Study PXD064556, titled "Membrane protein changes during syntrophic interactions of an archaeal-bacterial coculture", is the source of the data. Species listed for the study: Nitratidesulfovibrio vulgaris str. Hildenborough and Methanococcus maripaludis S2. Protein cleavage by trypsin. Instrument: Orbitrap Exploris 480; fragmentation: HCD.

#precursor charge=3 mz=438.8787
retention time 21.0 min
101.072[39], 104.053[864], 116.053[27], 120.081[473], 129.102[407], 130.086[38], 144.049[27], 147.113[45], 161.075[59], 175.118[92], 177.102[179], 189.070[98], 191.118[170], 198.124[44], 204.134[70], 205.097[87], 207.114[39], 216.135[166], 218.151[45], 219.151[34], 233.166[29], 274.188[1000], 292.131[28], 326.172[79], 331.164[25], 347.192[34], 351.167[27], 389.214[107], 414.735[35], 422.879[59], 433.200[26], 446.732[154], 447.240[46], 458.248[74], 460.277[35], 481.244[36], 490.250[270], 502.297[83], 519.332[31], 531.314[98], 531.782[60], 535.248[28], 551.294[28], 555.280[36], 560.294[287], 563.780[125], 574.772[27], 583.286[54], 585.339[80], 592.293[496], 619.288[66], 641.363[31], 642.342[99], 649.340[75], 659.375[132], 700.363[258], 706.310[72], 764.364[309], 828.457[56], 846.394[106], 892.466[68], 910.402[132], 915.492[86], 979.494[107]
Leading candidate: MGFSKDM(+15.99)IDVR [firm]
Modifications: oxidation on M7
Precursor error: +2.6 ppm
Matched intensity: 74%
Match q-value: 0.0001
From protein: Protein translation factor SUI1 homolog (MMP1406, Q6LXE5)
Precursor neutral mass: 1313.614 Da
Order not fixed by the main ion series: none
Peak annotations:
mz,ion
104.053,imm M
120.081,imm F
161.075,a(2)
175.118,y(1)
177.102,internal GF-CO
189.070,b(2)
198.124,internal SK-H2O
205.097,internal GF
216.135,internal SK
274.188,y(2)
292.131,internal GFS
331.164,internal SKD
389.214,y(3)
414.735,y(7)-CH4SO 2+
433.200,precursor-NH3 3+
446.732,y(7) 2+
458.248,y(8)-CH4SO 2+
481.244,y(8)-H2O 2+
490.250,y(8) 2+
502.297,y(4)
531.782,y(9)-CH4SO 2+
560.294,y(10)-CH4SO 2+
563.780,y(9) 2+
583.286,y(10)-H2O 2+
585.339,y(5)-CH4SO
592.293,y(10) 2+
649.340,y(5)
700.363,y(6)-CH4SO
764.364,y(6)
828.457,y(7)-CH4SO
892.466,y(7)
915.492,y(8)-CH4SO
979.494,y(8)